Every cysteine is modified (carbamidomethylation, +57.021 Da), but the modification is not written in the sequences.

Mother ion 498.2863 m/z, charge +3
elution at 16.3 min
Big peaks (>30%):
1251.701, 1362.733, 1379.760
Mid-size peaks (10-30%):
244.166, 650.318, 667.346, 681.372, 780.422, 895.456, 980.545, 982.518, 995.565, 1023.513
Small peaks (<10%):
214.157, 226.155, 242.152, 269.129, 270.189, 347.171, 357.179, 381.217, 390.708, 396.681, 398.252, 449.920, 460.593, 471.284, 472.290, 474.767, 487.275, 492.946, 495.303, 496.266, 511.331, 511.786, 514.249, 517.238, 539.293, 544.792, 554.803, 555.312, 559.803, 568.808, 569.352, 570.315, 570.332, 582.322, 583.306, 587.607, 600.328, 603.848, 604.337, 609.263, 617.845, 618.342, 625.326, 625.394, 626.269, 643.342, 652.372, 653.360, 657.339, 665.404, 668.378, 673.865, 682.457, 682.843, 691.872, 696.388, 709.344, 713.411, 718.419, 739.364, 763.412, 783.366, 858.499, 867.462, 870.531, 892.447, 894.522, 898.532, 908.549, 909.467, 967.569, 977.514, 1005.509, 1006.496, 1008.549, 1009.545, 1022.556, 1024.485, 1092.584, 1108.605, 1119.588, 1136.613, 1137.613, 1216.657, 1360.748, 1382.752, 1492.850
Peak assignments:
214.157	a2+
226.155	y2-H2O+
242.152	b2+
244.166	y2+
270.189	int LR
398.252	int QLR
460.593	y12+++
471.284	y4+
495.303	int QLRP
511.331	b4+
511.786	b9++
559.803	b10-H2O++
568.808	b10++
582.322	y5-H2O+
583.306	y5-NH3+
600.328	y5+
617.845	y11-NH3++
618.342	y11-NH3++ isotope
665.404	b6+
673.865	b12++
681.372	y12-H2O++
696.388	y6-NH3+
713.411	y6+
763.412	b7-NH3+
780.422	b7+
867.462	y8-H2O+
982.518	y9+
1022.556	b9+
1108.605	a10+
1119.588	b10-NH3+
1136.613	b10+
1251.701	y11+
1362.733	y12-NH3+
1379.760	y12+
1492.850	parent+
Proposed peptide: LQLRPGDLENIPK [99%]
Molecular formula: C66H113N19O20
Intensity explained: 61%
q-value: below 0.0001
Protein match: Phospholipid/glycerol acyltransferase (Amuc_0593, B2UPF3)
Organism: Akkermansia muciniphila
Neutral mass: 1491.837 Da

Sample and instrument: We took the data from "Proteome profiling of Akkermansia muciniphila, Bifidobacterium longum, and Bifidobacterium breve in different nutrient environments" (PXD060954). Sample from Akkermansia muciniphila ATCC BAA-835. Sample conditions: strain: ATCC BAA-835; treatment: monoculture; medium: BHI base medium; material: cell pellet; time: 24 h. Cleavage enzyme: trypsin. Spectra were acquired on timsTOF Pro.